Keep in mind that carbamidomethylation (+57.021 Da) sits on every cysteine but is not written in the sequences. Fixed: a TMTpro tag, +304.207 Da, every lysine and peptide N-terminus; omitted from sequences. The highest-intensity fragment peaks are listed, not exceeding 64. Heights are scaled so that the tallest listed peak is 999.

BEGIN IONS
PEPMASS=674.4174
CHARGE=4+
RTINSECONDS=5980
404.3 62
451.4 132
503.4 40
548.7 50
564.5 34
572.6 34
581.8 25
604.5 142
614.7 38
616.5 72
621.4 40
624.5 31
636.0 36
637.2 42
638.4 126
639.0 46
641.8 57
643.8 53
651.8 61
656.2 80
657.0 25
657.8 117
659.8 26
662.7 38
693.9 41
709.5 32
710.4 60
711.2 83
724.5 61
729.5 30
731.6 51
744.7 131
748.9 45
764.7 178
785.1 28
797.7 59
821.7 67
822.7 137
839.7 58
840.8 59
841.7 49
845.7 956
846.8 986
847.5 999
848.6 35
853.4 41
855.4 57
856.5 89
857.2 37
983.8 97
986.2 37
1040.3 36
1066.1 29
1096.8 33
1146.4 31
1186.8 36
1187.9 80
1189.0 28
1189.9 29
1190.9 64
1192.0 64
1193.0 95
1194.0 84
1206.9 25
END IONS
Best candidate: VVLIGGKPDRVVECIK, probability 99%
Modifications: only the fixed ones
Elemental formula: C103[13C]21H215N25[15N]6O31S
Error: -1.6 ppm
Share of listed intensity explained: 25%
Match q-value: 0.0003
Observed mass: 2693.640 Da
Residues the ladder does not order: G5-K7, P8-D9
Peaks accounted for: b1+ at 404.3, y1+ at 451.4, b2+ at 503.4, y2+ at 564.5, y7++ at 604.5, b3+ at 616.5, b7++ at 638.4, y12+++ at 656.2, b13+++ at 657.8, y3+ at 724.5, b4+ at 729.5, b9++ at 744.7, y15+++ at 764.7, b10++ at 822.7, y4+ at 853.4, y12++ at 983.8, b13++ at 986.2, y13++ at 1040.3, y14++ at 1096.8, y15++ at 1146.4

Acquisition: Organism(s): Homo sapiens. Recorded for this sample: strain: HEK293T; material: cell lysate, soluble fraction after heating; treatment: thermal gradient 42-62 °C (PISA); fraction: 3. Proteins were cut into peptides with trypsin. Mass spectrometer Orbitrap Eclipse, fragmentation CID. Fragments were measured at unit resolution, so match them within 0.5 m/z.